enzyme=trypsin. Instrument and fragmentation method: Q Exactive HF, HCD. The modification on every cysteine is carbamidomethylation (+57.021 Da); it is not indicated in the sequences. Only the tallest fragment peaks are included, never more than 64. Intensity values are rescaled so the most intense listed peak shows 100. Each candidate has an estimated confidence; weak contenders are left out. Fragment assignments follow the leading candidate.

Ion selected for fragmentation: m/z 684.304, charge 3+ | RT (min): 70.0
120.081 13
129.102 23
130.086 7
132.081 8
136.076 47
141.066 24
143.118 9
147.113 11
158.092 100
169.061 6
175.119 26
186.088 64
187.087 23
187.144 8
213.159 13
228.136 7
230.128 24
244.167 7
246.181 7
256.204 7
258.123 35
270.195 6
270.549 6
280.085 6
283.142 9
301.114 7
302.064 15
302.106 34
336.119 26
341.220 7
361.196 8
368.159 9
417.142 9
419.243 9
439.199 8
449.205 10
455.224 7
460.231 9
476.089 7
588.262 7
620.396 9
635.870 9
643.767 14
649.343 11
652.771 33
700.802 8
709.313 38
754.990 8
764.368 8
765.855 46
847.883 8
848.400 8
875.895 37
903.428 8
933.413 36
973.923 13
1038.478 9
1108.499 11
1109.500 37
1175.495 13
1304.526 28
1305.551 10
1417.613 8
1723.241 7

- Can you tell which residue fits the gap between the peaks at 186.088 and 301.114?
  The two peaks differ by 115.026; this matches aspartate (D), residue mass 115.027.

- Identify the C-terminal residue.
  Arginine, R.

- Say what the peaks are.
  136.076 immonium Y, 158.092 a2, 169.061 b2-NH3, 175.119 y1, 186.088 b2, 270.195 y2-H2O, 301.114 b3, 336.119 internal DGY, 419.243 y3, 449.205 internal DGYL, 643.767 y10-H2O²⁺, 649.343 y5, 652.771 y10²⁺, 700.802 y11-NH3²⁺, 709.313 y11²⁺, 764.368 y6, 765.855 y12²⁺, 875.895 y14²⁺, 933.413 y15²⁺, 1175.495 y9, 1304.526 y10, 1417.613 y11

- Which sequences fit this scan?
  NADGYLIECNHDTEMLR
Confidence: 99%
Alternative assignments: n/a

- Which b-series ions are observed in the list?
  b2 and b3.

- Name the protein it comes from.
  MBL fold metallo-hydrolase (BSQ49_00175, A0A3Q8C888, Liquorilactobacillus hordei), residues 167 to 183.

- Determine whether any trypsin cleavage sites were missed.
  Missed cleavages: none.

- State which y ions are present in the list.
  y1, y3, y5, y6, y9, y10, y11, y12, y14 and y15.